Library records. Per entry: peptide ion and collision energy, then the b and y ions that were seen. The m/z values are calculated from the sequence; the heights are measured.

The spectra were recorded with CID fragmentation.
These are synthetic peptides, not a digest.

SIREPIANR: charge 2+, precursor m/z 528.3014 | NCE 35
175.119[25] y1+
201.123[8] b2+
237.145[2] y4++
243.637[1] b4++
285.672[1] y5++
289.162[3] y2+
348.706[2] b6++
350.193[1] y6++
357.224[30] b3+
360.199[11] y3+
384.224[2] b7++
428.243[18] y7++
441.246[8] b8++
473.283[8] y4+
484.785[7] y8++
486.267[52] b4+
570.336[100] y5+
583.320[3] b5+
696.404[33] b6+
699.378[42] y6+
767.441[24] b7+
855.480[2] y7+
881.484[42] b8+

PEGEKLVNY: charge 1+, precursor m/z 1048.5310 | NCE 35
395.193[1] y3+
413.167[13] b4+
508.277[1] y4+
541.262[24] b5+
636.372[48] y5+
654.346[25] b6+
753.414[100] b7+
765.414[2] y6+
822.436[21] y7+
867.457[68] b8+
951.478[1] y8+

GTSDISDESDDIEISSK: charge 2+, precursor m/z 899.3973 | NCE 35
321.177[26] y3+
361.135[5] b4+
434.261[16] y4+
474.219[20] b5+
561.251[6] b6+
563.304[31] y5+
676.278[13] b7+
719.333[3] y13++
776.847[3] y14++
791.415[10] y7+
805.321[13] b8+
820.363[8] y15++
870.887[1] y16++
906.441[11] y8+
993.474[48] y9+
1007.380[5] b10+
1122.407[31] b11+
1235.491[13] b12+
1237.543[38] y11+
1324.575[100] y12+
1364.534[9] b13+
1437.659[8] y13+
1477.618[25] b14+
1552.686[2] y14+
1564.650[4] b15+
1651.682[1] b16+